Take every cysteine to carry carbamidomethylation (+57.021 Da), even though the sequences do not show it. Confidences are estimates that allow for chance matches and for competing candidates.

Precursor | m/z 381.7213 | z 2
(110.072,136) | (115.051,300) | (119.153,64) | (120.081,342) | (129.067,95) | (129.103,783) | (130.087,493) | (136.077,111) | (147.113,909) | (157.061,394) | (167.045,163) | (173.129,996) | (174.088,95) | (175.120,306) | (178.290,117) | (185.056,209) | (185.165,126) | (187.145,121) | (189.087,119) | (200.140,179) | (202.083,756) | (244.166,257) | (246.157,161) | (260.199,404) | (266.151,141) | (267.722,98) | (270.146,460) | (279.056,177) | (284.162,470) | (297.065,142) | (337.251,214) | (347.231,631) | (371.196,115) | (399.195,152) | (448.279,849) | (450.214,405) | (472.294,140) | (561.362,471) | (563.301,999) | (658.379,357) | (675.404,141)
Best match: SNLTSLK (99%)
Molecular formula: C32H59N9O12 | Precursor mass error: -0.4 ppm | Share of listed intensity explained: 46% | Bond coverage: 6 of 6 | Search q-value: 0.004 | Neutral mass: 761.428 Da | Order not shown by the fragments: none
Fragment matches:
147.113: y1
448.279: y4
129.103: y1-H2O
202.083: b2
347.231: y3
130.087: y1-NH3
561.362: y5
260.199: y2
658.379: y6-NH3
185.056: b2-NH3
675.404: y6
189.087: int(TS)
174.088: a2

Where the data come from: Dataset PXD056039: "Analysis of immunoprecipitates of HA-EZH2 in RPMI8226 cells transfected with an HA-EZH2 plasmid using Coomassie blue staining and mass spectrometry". Sampled organism(s): Homo sapiens. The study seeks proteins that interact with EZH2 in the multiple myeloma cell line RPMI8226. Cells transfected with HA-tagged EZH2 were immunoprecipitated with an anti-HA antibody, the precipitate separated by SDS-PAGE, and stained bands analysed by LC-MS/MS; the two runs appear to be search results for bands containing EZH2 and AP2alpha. Conditions of this sample: strain: RPMI8226; material: myeloma cell line immunoprecipitate; genotype: transfected with HA-EZH2 plasmid; treatment: anti-HA immunoprecipitation (bait HA-EZH2); extract: anti-HA immunoprecipitate, SDS-PAGE gel band, trypsin digest. The peptides result from digestion with trypsin. The measurements used LTQ Orbitrap as the mass spectrometer and HCD for fragmentation.